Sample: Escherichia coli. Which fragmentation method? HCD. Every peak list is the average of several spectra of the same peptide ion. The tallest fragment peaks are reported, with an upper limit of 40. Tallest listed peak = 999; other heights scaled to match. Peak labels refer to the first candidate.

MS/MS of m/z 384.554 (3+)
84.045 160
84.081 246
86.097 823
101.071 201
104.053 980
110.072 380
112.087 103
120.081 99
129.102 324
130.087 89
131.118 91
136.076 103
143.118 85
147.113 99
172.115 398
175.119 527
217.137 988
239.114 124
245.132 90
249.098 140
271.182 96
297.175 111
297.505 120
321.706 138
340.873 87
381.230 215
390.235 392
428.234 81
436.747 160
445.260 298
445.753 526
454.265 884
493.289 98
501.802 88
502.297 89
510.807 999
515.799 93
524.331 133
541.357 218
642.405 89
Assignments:
| m/z | ion |
|---|---|
| 84.05 | imm Q-NH3 |
| 86.10 | imm L/I |
| 101.07 | imm Q |
| 104.05 | imm M |
| 110.07 | imm H |
| 112.09 | imm R-NH3 |
| 175.12 | y1 |
| 217.14 | a2 |
| 239.11 | int HT |
| 245.13 | b2 |
| 271.18 | y4 2+ |
| 321.71 | y5 2+ |
| 340.87 | y8 3+ |
| 381.23 | y6-H2O 2+ |
| 390.24 | y6 2+ |
| 445.26 | y7-H2O 2+ |
| 445.75 | y7-NH3 2+ |
| 454.27 | y7 2+ |
| 501.80 | y8-H2O 2+ |
| 502.30 | y8-NH3 2+ |
| 510.81 | y8 2+ |
| 524.33 | y4-NH3 |
| 541.36 | y4 |
| 642.41 | y5 |
Top hit: MLQHTPIRR - 99%
Modified residues: none
Molecular formula: C49H86N18O12S
Calculated monoisotopic mass: 1150.6393 Da
Explained intensity: 79%